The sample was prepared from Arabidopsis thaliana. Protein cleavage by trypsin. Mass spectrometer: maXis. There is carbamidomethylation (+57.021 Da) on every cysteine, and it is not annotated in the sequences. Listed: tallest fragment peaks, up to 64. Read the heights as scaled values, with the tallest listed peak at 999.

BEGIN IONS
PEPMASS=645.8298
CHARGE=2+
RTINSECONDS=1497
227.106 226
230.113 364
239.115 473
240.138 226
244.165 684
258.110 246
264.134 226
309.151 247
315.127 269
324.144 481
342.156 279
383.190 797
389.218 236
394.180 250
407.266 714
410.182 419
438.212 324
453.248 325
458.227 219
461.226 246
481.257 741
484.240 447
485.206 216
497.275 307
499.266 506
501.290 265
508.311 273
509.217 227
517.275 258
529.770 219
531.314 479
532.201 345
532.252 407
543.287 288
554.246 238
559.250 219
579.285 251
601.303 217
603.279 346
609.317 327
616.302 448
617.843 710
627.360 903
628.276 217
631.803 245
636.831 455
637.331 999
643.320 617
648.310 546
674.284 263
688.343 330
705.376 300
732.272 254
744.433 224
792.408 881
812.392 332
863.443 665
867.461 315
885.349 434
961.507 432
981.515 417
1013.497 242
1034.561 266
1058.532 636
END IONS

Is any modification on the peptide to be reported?
No reportable modification.

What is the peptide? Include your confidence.
QEGLASSSSSLPK
Certainty: almost certain
Not ruled out: -

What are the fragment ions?
230.113 [a2]; 244.165 [y2]; 258.110 [b2]; 315.127 [b3]; 517.275 [y11++]; 531.314 [y5]; 636.831 [precursor-H2O++]; 688.343 [y7-NH3]; 705.376 [y7]; 792.408 [y8]; 863.443 [y9]

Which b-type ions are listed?
b2 and b3.

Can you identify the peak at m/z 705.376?
It is y7 at m/z 705.376: the last 7 residues (SSSSLPK), charge 1+.

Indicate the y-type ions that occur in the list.
y2, y5, y7, y8, y9 and y11.